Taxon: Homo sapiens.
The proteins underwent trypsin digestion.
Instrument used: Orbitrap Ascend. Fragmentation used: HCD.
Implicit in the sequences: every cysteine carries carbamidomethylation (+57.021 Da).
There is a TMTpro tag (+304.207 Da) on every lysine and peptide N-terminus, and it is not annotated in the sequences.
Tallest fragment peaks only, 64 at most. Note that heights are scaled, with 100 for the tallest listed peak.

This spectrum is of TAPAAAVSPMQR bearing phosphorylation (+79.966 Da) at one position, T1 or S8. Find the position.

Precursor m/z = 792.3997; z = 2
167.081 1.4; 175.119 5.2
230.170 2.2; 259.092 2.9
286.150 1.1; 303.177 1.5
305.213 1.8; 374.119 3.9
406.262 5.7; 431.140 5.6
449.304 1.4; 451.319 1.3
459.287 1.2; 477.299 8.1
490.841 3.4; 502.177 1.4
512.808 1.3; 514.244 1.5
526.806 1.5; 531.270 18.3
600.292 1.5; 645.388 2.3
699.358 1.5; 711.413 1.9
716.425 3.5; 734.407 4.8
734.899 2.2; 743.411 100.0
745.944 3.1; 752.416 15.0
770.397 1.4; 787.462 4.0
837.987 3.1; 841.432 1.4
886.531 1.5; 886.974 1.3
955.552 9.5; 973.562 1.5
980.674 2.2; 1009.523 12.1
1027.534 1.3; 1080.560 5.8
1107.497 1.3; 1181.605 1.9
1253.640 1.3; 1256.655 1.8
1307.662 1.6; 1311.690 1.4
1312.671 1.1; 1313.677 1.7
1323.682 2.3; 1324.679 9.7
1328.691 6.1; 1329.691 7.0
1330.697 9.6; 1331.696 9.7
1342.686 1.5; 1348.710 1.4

Modification at S8 explains b1 at 406.262, b2 at 477.299 and b6 at 787.462; modification at T1 does not. S8 bears the modification, and the peptide is TAPAAAVS[Phospho]PMQR.

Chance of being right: 99%
Identified fragments:
prec-H3PO4++: 743.41
y4: 531.27
y10-H3PO4: 1009.52
b8-H3PO4: 955.55
b2: 477.30
y11-H3PO4: 1080.56
b1: 406.26
y1: 175.12
b6: 787.46
b5: 716.43
b4: 645.39
tag ion: 305.21
y5-H3PO4: 600.29
y6-H3PO4: 699.36
y2: 303.18
b7: 886.53
y4-NH3: 514.24
y7-H3PO4: 770.40
a2: 449.30
y8-H3PO4: 841.43
y10: 1107.50
b2-H2O: 459.29
y2-NH3: 286.15